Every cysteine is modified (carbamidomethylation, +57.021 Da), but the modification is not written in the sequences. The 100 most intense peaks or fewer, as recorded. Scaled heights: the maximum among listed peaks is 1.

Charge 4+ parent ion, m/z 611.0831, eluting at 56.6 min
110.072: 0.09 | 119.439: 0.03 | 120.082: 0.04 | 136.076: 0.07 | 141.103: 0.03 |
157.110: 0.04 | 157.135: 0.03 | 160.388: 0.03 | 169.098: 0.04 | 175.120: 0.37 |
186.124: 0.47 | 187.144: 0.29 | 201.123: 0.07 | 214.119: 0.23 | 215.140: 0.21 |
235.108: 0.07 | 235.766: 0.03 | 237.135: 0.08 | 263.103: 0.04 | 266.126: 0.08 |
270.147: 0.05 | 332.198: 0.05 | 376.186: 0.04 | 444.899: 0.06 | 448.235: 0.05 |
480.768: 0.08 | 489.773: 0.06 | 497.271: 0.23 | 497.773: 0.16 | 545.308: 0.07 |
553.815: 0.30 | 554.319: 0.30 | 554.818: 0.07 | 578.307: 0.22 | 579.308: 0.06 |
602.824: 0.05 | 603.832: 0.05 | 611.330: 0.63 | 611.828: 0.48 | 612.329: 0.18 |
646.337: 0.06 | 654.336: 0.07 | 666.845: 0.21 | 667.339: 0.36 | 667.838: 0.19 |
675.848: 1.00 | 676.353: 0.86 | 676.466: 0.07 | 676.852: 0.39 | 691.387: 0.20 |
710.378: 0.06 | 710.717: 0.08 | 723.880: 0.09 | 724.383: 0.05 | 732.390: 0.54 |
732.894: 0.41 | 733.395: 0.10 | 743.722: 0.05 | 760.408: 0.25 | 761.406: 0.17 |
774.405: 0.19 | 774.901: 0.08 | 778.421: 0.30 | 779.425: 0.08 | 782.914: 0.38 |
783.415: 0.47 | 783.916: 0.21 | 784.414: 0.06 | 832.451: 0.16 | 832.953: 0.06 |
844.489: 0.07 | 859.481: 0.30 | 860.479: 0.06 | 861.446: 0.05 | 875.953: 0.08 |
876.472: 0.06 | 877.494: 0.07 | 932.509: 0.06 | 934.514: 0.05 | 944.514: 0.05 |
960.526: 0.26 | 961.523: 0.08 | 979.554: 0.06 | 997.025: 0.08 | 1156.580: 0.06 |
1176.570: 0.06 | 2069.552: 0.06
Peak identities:
497.271,y9++
553.815,y10++
675.848,y12++
732.390,y13++
782.914,y14++
832.451,y15++
875.953,y16++
932.509,y17++
710.378,y19+++
214.119,b2
578.307,b5
691.387,b6
778.421,b7
877.494,b8
489.773,b9++
545.308,y10-NH3++
602.824,y11-NH3++
666.845,y12-H2O++
667.339,y12-NH3++
723.880,y13-NH3++
774.405,y14-NH3++
760.408,b7-H2O
859.481,b8-H2O
960.526,b9-H2O
480.768,b9-H2O++
186.124,a2
187.144,TL-CO internal
201.123,LS internal
215.140,TL internal
237.135,VH internal
266.126,HQ internal
110.072,immonium H
136.076,immonium Y
497.773,y9++ isotope
554.319,y10++ isotope
554.818,y10++ 2nd isotope
579.308,b5 isotope
667.838,y12-NH3++ isotope
676.353,y12++ isotope
676.852,y12++ 2nd isotope
710.717,y19+++ isotope
724.383,y13-NH3++ isotope
732.894,y13++ isotope
733.395,y13++ 2nd isotope
761.406,b7-H2O isotope
774.901,y14-NH3++ isotope
779.425,b7 isotope
783.415,y14++ isotope
783.916,y14++ 2nd isotope
784.414,y14++ 3rd isotope
832.953,y15++ isotope
860.479,b8-H2O isotope
961.523,b9-H2O isotope
Plausible peptides:
1. NVVHQLSVTLEDLYNGATRKLA - 90%
Modifications: none
Monoisotopic mass: 2440.3074 Da
Precursor neutral mass: 2440.303 Da
Order not fixed by the main ion series: N1-V2, H4-Q5, E11-D12, Y14-A22

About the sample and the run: Organism(s): Homo sapiens. Spectra were acquired by HCD fragmentation.